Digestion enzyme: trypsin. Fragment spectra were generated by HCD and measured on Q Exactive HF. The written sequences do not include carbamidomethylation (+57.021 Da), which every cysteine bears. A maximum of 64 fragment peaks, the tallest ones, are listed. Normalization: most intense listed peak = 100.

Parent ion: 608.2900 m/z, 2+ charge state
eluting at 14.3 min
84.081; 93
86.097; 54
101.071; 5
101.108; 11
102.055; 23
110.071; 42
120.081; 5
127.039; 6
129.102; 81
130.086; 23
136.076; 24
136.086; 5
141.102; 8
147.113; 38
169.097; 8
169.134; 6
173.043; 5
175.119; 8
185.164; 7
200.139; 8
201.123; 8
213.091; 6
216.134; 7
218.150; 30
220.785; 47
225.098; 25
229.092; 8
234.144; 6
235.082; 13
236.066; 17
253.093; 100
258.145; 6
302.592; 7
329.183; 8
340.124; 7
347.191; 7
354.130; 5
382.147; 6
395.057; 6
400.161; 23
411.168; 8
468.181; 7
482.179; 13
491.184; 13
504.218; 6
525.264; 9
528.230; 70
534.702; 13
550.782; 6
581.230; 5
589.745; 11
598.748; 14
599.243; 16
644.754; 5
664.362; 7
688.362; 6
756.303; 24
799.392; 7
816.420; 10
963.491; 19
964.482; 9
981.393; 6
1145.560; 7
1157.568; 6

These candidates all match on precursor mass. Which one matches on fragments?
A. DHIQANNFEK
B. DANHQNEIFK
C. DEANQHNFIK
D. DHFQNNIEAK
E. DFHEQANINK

Option: D; peptide: DHFQNNIEAK. Per candidate, the matched b and y ions number 4 for A, 2 for B, 2 for C, 10 for D and 4 for E.

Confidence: secure, 99%
Fragment matches:
y1: 147.113
y2: 218.150
y3: 347.191
y6: 688.362
y7: 816.420
y8: 963.491
y9 2+: 550.782
b2: 253.093
b3: 400.161
b6: 756.303
y1-H2O: 129.102
y1-NH3: 130.086
y2-H2O: 200.139
y2-NH3: 201.123
y3-H2O: 329.183
y7-NH3: 799.392
b2-H2O: 235.082
b3-H2O: 382.147
a2: 225.098
NN internal: 229.092
FQNN internal: 504.218
immonium K-NH3: 84.081
immonium L/I: 86.097
immonium Q: 101.071
immonium K: 101.108
immonium E: 102.055
immonium H: 110.071
immonium F: 120.081